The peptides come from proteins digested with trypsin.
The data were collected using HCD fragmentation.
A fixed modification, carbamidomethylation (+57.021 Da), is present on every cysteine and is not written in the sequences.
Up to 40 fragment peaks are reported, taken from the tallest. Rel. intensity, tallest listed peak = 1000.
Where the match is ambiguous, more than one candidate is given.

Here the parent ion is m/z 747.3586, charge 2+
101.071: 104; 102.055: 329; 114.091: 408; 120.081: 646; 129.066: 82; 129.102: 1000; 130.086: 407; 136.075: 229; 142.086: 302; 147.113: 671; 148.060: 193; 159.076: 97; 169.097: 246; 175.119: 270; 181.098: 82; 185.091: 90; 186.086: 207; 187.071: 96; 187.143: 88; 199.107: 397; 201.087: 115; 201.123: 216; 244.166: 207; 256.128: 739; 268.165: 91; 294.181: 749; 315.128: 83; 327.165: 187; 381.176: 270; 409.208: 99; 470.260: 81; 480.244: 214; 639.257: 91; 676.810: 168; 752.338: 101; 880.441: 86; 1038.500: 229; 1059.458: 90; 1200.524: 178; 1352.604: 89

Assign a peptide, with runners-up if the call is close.
[+42.0106]-VGGAEGTKLDDDFK
Certainty: near certain

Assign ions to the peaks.
147.113  y1
294.181  y2
409.208  y3
639.257  y5
752.338  y6
880.441  y7
1038.500  y9
676.810  y13++
142.086  b1
199.107  b2
256.128  b3
327.165  b4
1200.524  b12
129.102  y1-H2O
130.086  y1-NH3
181.098  b2-H2O
114.091  a1
101.071  int(GA-CO)
129.066  int(GA)
159.076  int(GT)
186.086  int(GGA)
187.071  int(EG)
201.087  int(AE)
315.128  int(GGAE)
102.055  immonium E
120.081  immonium F